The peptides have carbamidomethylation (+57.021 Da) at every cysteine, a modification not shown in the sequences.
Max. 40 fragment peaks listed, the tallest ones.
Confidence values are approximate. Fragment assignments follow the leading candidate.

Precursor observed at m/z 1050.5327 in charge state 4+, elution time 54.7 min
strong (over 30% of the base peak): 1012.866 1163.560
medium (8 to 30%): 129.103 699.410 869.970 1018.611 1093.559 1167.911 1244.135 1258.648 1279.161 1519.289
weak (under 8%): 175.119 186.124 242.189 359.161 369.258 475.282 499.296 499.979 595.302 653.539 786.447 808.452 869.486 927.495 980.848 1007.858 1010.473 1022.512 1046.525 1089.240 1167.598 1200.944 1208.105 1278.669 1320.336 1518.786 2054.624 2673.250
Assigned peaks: 175.119 (y1), 808.452 (y7), 1018.611 (y9), 869.486 (y16++), 1093.559 (y19++), 1278.669 (y23++), 1518.786 (y28++), 1012.866 (y28+++), 1167.598 (y32+++), 242.189 (b2), 499.296 (b5), 699.410 (b7), 786.447 (b8), 1163.560 (b11), 186.124 (internal KG), 359.161 (internal GEAT), 1279.161 (y23++ isotope), 1519.289 (y28++ isotope)
Sequence: LKGEATVSFDDPPSAKAAIDWFDGKEFSGNPIKVSFATR (confidence 90%)
Mods: none
Chemical formula: C191H288N48O59
Explained intensity: 61%
Organism: Homo sapiens
Observed mass: 4198.102 Da

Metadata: The specimen is from Homo sapiens. The peptides result from digestion with trypsin. Ion dissociation was performed by HCD.